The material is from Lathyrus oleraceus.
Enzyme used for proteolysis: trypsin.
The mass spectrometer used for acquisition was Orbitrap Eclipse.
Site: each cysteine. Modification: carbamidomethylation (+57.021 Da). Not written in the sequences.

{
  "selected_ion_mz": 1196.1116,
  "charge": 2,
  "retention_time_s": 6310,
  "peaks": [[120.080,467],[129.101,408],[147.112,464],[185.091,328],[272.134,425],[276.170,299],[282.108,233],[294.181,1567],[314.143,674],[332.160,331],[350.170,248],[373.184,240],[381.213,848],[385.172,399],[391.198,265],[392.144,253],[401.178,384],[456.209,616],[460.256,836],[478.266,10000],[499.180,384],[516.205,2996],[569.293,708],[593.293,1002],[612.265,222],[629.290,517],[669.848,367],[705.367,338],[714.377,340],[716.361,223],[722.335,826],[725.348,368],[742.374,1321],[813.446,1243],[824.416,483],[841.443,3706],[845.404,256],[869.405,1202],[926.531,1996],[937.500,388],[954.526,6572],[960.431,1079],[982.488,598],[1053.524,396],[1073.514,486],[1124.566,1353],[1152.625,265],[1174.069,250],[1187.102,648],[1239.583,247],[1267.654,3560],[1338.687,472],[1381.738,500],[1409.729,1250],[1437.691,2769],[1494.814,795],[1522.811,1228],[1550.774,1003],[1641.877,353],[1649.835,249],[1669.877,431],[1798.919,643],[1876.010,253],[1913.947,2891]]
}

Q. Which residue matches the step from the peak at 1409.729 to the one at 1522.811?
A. The gap amounts to 113.082; the matching residue is leucine or isoleucine (L/I) at residue mass 113.084.

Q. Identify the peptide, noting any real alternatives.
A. RDEDLLVLPTDAALFEDPSFK
Estimated confidence: very strong, 99%

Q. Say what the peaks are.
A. y(1) 147.11; y(2) 294.18; y(3) 381.21; y(4) 478.27; y(5) 593.29; y(6) 722.34; y(7) 869.41; y(8) 982.49; y(9) 1053.52; y(10) 1124.57; y(11) 1239.58; y(13) 1437.69; y(14) 1550.77; y(15) 1649.84; y(17) 1876.01; b(2) 272.13; b(3) 401.18; b(4) 516.21; b(5) 629.29; b(6) 742.37; b(7) 841.44; b(8) 954.53; b(10) 1152.63; b(11) 1267.65; b(12) 1338.69; b(12)^2+ 669.85; b(13) 1409.73; b(13)^2+ 705.37; b(14) 1522.81; b(15) 1669.88; b(16) 1798.92; b(17) 1913.95; y(1)-H2O 129.10; y(2)-H2O 276.17; y(4)-H2O 460.26; b(4)-NH3 499.18; b(5)-NH3 612.27; b(6)-NH3 725.35; b(7)-NH3 824.42; b(8)-NH3 937.50; a(3) 373.18; a(6) 714.38; a(7) 813.45; a(8) 926.53; a(13) 1381.74; a(14) 1494.81; a(15) 1641.88; p-H2O^2+ 1187.10; int PS 185.09; int PSF 332.16; int PTDA 385.17; int FED 392.14; int PTDAA 456.21; int PTDAAL 569.29; Imm-F 120.08

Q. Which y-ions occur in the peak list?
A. y1, y2, y3, y4, y5, y6, y7, y8, y9, y10, y11, y13, y14, y15 and y17.

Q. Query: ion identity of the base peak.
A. m/z 478.266 is due to y(4), that is, the last 4 residues (PSFK), charge 1+.

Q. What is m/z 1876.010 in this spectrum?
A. That peak, m/z 1876.010, is y(17): the last 17 residues (LLVLPTDAALFEDPSFK), charge 1+.

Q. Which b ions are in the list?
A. b2, b3, b4, b5, b6, b7, b8, b10, b11, b12, b13, b14, b15, b16 and b17.